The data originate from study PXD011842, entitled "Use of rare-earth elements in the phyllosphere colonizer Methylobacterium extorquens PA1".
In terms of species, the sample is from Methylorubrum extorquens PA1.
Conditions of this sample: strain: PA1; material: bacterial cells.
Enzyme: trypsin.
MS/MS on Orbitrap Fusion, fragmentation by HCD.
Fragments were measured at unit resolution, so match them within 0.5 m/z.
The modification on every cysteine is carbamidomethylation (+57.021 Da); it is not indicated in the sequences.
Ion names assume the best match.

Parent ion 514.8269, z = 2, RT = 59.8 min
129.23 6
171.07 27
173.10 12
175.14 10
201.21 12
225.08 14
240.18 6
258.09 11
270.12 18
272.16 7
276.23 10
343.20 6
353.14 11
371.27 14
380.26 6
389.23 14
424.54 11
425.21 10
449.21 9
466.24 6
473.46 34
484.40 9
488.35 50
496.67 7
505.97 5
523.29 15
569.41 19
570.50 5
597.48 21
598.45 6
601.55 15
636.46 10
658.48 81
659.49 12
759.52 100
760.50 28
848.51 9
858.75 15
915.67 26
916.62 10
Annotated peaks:
175.14  y1 +R
276.23  y2 +T
389.23  y3 +L
488.35  y4 +V
601.55  y5 +I
658.48  y6 +G
759.52  y7 +T
380.26  y7^2+
915.67  y9 +GV
171.07  b2 +LG
270.12  b3 +V
371.27  b4 +T
523.29  b6-H2O
343.20  a4
505.97  precursor-H2O^2+
659.49  y6 iso1
760.50  y7 iso1
916.62  y9 iso1
Peptide call: LGVTGIVLTR
Confidence in the match: very high
Formula: C46H85N13O13
Calculated monoisotopic mass: 1027.6390 Da
Precursor mass error: +0.3 ppm
Explained intensity: 64%
Bonds covered: 9 of 9